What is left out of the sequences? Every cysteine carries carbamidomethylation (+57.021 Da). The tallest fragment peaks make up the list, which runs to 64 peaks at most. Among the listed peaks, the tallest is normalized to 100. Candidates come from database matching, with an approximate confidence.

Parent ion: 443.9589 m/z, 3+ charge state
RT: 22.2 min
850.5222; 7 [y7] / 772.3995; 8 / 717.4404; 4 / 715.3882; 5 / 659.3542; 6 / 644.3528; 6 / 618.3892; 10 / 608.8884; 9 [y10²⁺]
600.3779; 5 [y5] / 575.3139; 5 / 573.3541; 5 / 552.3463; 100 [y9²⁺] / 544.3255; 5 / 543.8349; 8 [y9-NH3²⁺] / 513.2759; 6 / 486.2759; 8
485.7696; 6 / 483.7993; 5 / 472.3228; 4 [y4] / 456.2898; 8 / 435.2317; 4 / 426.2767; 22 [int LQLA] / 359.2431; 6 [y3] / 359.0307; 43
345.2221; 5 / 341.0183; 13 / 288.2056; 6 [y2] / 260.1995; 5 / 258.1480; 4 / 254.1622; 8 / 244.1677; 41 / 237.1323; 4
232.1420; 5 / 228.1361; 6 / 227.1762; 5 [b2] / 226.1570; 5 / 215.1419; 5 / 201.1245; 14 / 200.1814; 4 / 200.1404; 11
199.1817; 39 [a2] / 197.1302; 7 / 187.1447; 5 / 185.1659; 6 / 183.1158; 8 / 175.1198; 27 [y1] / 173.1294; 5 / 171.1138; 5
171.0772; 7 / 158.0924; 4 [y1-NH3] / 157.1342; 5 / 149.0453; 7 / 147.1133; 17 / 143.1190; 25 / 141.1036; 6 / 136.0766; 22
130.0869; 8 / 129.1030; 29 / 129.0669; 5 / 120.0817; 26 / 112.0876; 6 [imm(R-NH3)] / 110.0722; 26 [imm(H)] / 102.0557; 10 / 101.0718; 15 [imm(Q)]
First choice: IIPRHLQLAIR
Conf.: firm
Modifications: none
Molecular formula: C61H108N20O13
Theoretical neutral mass: 1328.8405 Da
Precursor mass error: +10.8 ppm
Intensity explained: 38%
Backbone bonds with an ion: 8 of 10
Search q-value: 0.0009

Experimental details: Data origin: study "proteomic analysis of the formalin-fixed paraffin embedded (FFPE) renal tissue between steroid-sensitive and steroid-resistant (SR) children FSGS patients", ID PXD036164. Taxonomy: Homo sapiens. FFPE sections deparaffinized (xylene, ethanol series), lysed/reduced/alkylated at 99°C, trypsin digested, C18 desalted; EASY-nLC 1200 C18 75 min gradient on Q Exactive HF-X, DDA, HCD. The sample: material: kidney biopsy, formalin-fixed paraffin-embedded; clinical group: focal segmental glomerulosclerosis (children). Digestion was done with trypsin. Ion dissociation was performed by HCD.